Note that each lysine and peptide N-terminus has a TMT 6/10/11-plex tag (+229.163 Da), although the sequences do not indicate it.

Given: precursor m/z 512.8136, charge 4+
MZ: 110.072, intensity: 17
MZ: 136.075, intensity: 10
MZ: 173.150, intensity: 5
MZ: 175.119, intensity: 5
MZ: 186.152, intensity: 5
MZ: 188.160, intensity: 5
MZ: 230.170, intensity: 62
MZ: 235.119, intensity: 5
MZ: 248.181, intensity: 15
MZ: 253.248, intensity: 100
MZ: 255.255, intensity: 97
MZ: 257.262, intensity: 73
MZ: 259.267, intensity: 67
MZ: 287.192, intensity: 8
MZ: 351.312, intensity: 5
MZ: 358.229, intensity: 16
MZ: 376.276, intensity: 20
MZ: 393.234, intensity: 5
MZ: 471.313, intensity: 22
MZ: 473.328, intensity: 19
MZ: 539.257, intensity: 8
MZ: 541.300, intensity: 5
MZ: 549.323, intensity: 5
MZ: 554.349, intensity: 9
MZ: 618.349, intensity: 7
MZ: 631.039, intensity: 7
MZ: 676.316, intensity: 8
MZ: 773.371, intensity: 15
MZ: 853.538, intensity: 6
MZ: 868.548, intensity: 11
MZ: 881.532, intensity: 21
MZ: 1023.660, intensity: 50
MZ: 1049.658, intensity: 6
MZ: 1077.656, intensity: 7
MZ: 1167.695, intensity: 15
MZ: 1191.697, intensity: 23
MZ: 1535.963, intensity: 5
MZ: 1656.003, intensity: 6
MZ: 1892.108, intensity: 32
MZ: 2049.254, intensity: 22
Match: YMKPVNVERPK, high, 99%
Modifications: only the fixed ones
Molecular formula: C85[13C]12H161N20[15N]3O22S
Mass error: +1.6 ppm
Share of listed intensity explained: 24%
Source protein: DPP6 N-terminal domain-like protein (KIW84_052592, A0A9D4WS58)
Location: 659-669
Taxon: Pisum sativum
Stretches of unproven order: M2-K3, P4-V5, V7-R9
What each peak is: 376.28 = y1, 473.33 = y2, 1167.70 = y8, 1656.00 = y10, 393.23 = b1, 881.53 = b3, 1077.66 = b5, 1191.70 = b6, 853.54 = a3, 1049.66 = a5, 136.08 = imm. Y, 230.17 = cleaved tag

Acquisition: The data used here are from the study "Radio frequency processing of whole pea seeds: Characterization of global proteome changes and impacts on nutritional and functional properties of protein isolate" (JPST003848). Source organism: Lathyrus oleraceus subsp. oleraceus. Experimental condition: material: seed protein isolate. The protein sample was treated with trypsin for digestion. MS instrument: Q Exactive.